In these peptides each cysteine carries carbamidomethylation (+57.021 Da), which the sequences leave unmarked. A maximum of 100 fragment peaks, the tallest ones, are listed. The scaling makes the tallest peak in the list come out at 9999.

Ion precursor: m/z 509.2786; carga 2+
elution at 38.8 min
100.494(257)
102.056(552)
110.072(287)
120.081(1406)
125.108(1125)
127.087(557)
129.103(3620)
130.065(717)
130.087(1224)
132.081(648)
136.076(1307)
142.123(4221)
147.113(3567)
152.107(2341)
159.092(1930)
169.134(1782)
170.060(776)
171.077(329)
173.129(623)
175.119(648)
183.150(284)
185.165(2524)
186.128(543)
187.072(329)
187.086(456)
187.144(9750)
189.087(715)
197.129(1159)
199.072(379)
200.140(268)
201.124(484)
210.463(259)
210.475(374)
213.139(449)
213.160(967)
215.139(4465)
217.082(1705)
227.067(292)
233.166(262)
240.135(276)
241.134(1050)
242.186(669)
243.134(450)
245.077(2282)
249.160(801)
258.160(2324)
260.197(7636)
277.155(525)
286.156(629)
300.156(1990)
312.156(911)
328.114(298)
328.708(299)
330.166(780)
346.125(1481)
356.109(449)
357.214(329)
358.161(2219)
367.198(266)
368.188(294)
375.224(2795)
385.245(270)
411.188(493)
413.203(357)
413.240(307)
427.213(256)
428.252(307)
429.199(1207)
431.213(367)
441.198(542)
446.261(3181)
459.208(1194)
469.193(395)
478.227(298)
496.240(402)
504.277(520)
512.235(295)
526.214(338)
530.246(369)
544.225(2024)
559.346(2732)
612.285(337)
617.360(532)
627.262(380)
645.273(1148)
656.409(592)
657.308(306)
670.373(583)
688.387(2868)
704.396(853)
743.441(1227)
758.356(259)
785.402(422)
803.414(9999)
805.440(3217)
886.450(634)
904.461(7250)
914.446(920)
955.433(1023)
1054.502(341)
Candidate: LTDELADLK
ID confidence: 0.99
Mods: none
Molecular formula: C44H76N10O17
Monoisotopic mass: 1016.5390 Da
Precursor mass error: +3.6 ppm
Matched intensity: 62%
Backbone bonds with an ion: 8 of 8
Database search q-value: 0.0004
Protein: Vinculin (LOC116293823, A0A6P8HPZ5)
Position in protein: 440-448
Neutral mass: 1016.543 Da
Residues whose order the peaks leave open: none
Assignments: Imm-E at 102.056 | y1-H2O at 129.103 | y1-NH3 at 130.087 | y1 at 147.113 | internal-AD at 187.072 | a2 at 187.144 | internal-TD-CO at 189.087 | b2-H2O at 197.129 | internal-TD-H2O at 199.072 | b2 at 215.139 | internal-TD at 217.082 | internal-DE-H2O at 227.067 | y2-H2O at 242.186 | internal-EL at 243.134 | internal-DE at 245.077 | y2 at 260.197 | internal-LAD at 300.156 | b3-H2O at 312.156 | internal-TDE-H2O at 328.114 | b3 at 330.166 | internal-TDE at 346.125 | y3-H2O at 357.214 | internal-DEL at 358.161 | y3 at 375.224 | internal-LADL at 413.240 | y4-H2O at 428.252 | internal-DELA at 429.199 | a4 at 431.213 | b4-H2O at 441.198 | y4 at 446.261 | b4 at 459.208 | y5 at 559.346 | y6-H2O at 670.373 | y6 at 688.387 | b7 at 758.356 | y7-H2O at 785.402 | y7 at 803.414 | y8-H2O at 886.450 | y8 at 904.461

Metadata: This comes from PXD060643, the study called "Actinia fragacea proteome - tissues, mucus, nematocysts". The sample is from Actinia fragacea. The peptides result from digestion with trypsin. Measured on Q Exactive HF (HCD).